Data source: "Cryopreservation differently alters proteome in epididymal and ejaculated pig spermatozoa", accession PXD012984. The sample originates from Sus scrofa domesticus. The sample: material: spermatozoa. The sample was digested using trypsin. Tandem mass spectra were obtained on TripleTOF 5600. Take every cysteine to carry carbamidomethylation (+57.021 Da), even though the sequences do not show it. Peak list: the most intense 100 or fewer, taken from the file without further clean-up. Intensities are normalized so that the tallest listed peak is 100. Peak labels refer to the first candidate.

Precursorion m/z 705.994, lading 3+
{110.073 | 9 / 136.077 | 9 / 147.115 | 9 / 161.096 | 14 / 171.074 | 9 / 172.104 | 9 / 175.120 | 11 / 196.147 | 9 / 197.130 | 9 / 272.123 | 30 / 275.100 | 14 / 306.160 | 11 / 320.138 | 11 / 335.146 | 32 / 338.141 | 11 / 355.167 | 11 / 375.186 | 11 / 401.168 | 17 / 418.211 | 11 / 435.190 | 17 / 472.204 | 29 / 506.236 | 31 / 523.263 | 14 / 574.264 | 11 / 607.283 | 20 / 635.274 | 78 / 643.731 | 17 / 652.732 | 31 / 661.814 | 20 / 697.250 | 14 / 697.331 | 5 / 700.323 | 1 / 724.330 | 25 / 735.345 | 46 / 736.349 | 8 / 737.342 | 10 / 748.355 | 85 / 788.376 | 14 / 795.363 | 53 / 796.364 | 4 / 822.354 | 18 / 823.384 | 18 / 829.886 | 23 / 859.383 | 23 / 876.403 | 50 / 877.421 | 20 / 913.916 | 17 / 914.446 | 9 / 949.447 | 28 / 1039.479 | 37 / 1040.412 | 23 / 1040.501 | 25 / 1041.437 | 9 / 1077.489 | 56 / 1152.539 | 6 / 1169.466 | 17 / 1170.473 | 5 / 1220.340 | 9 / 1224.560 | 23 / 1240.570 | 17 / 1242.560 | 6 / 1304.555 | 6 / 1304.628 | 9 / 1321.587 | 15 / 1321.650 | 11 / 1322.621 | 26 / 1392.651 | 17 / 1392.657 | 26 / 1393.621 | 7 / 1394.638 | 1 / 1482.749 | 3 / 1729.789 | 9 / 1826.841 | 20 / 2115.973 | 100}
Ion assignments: {"175.120": "y1 +R", "335.146": "y2 +C", "472.204": "y3 +H", "635.274": "y4 +Y", "748.355": "y5 +L", "876.403": "y6 +Q", "1039.479": "y7 +Y", "1224.560": "y9 +GQ", "1321.587": "y10 +P", "1392.651": "y11 +A", "829.886": "y13++ +HE", "1729.789": "y14 +A", "1826.841": "y15 +P", "913.916": "y15++", "724.330": "b7", "795.363": "b8 +A", "949.447": "b10 +PG", "1077.489": "b11 +Q", "1240.570": "b12 +Y", "859.383": "y6-NH3", "171.074": "b2-H2O", "272.123": "b3-H2O", "700.323": "parent-NH3+++", "2115.973": "parent", "506.236": "int(PAHEA)", "574.264": "int(PGQYQ)", "110.073": "imm. H", "136.077": "imm. Y", "796.364": "b8 isotope"}
Ranking:
1. STTPAHEAPGQYQLYHCR: very high
Modifications: only the fixed ones; Elemental formula: C91H134N28O29S; Share of listed intensity explained: 58%; Backbone bonds with an ion: 14 of 17